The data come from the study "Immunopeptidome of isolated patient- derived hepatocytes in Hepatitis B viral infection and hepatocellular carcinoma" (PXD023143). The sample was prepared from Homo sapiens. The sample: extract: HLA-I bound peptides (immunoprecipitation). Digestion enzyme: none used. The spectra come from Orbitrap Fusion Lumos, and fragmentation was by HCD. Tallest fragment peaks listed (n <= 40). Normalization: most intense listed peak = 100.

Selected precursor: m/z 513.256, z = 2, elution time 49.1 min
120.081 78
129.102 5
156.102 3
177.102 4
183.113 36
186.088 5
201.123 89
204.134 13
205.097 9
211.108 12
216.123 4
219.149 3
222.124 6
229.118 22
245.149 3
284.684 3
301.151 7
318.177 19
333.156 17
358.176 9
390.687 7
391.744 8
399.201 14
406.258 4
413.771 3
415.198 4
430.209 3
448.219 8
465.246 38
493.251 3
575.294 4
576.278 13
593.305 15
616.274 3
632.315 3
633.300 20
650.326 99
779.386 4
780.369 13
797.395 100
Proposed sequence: EVFGQFNGK (confidence 0.99)
Formula: C47H68N12O14
Monoisotopic mass: 1024.4978 Da
Intensity explained: 87%
From protein: Complement component C9 (C9, P02748)
Residues: 68-76
Protein's organism: Homo sapiens
Neutral mass: 1024.497 Da
Stretches of unproven order: E1-V2, G8-K9
Fragment ions:
- imm(F), 120.081
- y1-18, 129.102
- internal FG-28, 177.102
- internal GQ, 186.088
- a2, 201.123
- y2, 204.134
- internal FG, 205.097
- b2-18, 211.108
- b2, 229.118
- y3-17, 301.151
- y3, 318.177
- internal FGQ, 333.156
- b3-18, 358.176
- y7-17^2, 390.687
- y7^2, 399.201
- b4-18, 415.198
- y4-17, 448.219
- y4, 465.246
- y5-17, 576.278
- y5, 593.305
- y6-17, 633.300
- y6, 650.326
- y7-17, 780.369
- y7, 797.395